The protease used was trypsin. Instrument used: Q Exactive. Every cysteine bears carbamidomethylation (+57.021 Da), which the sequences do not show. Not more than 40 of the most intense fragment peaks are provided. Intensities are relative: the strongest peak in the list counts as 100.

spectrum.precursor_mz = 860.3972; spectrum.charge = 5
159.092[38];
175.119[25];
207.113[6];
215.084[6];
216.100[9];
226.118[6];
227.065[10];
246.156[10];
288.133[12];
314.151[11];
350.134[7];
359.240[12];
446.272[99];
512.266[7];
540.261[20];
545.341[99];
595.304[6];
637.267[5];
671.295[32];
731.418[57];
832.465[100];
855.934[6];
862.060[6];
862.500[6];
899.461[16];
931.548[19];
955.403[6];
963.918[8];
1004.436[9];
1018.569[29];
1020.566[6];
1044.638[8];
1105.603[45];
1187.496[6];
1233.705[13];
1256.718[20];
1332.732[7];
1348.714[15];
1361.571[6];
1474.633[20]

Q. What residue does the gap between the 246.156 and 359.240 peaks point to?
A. Gap: 113.084 | Match: leucine or isoleucine (L/I) | Residue mass: 113.084

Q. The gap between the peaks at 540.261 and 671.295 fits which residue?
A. That is a gap of 131.034, so it matches methionine (M) (residue mass 131.040).

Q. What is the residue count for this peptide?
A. Residue count: 38.

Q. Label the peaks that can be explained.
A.
| m/z | ion |
|---|---|
| 175.12 | y1 +R |
| 246.16 | y2 +A |
| 359.24 | y3 +L |
| 446.27 | y4 +S |
| 545.34 | y5 +V |
| 731.42 | y6 +W |
| 832.47 | y7 +T |
| 931.55 | y8 +V |
| 1018.57 | y9 +S |
| 1105.60 | y10 +S |
| 1233.71 | y11 +K |
| 1348.71 | y12 +D |
| 855.93 | y16²⁺ |
| 899.46 | y17²⁺ +S |
| 540.26 | b5 |
| 671.30 | b6 +M |
| 1004.44 | b8 +WF |
| 1361.57 | b11 +DNQ |
| 963.92 | b16²⁺ |
| 215.08 | b2-H2O |
| 314.15 | b3-H2O |
| 955.40 | b16-NH3²⁺ |
| 512.27 | a5 |
| 216.10 | QS internal |
| 288.13 | TW internal |
| 350.13 | SFD internal |
| 159.09 | W immonium |

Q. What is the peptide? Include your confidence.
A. MTVAHMWFDNQIHEADTTEDQSGASFDKSSVTWVSLAR
Assignment confidence: high
Alternatives: none

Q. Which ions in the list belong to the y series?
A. y1, y2, y3, y4, y5, y6, y7, y8, y9, y10, y11, y12, y16 and y17.